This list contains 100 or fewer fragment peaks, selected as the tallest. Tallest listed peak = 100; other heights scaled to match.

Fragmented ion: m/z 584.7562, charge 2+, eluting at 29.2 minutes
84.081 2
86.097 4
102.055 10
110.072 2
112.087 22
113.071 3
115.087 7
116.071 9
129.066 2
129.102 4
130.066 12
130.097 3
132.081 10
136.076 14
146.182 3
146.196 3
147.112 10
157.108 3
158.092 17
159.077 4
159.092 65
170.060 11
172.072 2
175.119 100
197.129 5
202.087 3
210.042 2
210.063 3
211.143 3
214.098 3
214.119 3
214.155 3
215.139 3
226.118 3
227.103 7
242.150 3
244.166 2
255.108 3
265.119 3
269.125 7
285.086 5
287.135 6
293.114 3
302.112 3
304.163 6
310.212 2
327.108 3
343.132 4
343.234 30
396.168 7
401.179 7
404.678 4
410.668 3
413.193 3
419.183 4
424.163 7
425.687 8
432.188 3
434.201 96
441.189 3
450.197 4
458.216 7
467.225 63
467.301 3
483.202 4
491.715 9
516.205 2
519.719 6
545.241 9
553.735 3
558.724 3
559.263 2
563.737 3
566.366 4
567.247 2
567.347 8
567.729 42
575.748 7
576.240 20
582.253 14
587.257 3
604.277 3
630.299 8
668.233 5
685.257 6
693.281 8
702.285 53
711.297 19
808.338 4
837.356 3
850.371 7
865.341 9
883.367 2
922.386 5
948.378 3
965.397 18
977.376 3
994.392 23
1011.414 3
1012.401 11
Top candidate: WDREDYER
Posterior probability: 99%
Modifications: none
Formula: C50H69N15O18
Monoisotopic mass: 1167.4945 Da
Mass error: +2.9 ppm
Explained intensity: 65%
Bond coverage: 7 of 7
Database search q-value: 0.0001
Source protein: Large ribosomal subunit protein uL16 (rpl-10L, Q09533)
Organism: Caenorhabditis elegans
Residues whose order the peaks leave open: none
Identified fragments:
  175.119 y1
  434.201 y6++
  159.092 immonium W
  467.225 y3
  702.285 b5
  994.392 b7
  112.087 immonium R-NH3
  576.240 p-NH3++
  711.297 y5
  965.397 y7-NH3
  158.092 y1-NH3
  582.253 y4
  136.076 immonium Y
  102.055 immonium E
  865.341 b6
  491.715 y7++
  425.687 y6-NH3++
  693.281 y5-H2O
  401.179 internal DRE
  575.748 p-H2O++
  458.216 b3
  850.371 y6-NH3
  304.163 y2
  287.135 y2-NH3
  685.257 b5-NH3
  483.202 y7-NH3++
  450.197 y3-NH3
  343.132 b5-NH3++
  157.108 y1-H2O
  293.114 internal YE
  302.112 b2
  441.189 b3-NH3
  587.257 b4
  265.119 internal YE-CO
  837.356 a6
  559.263 a4
  516.205 internal DRED

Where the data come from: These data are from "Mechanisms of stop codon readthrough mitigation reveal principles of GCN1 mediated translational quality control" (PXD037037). The study's record names Caenorhabditis elegans and Homo sapiens. The digest was prepared with trypsin. Acquired on Q Exactive HF with HCD.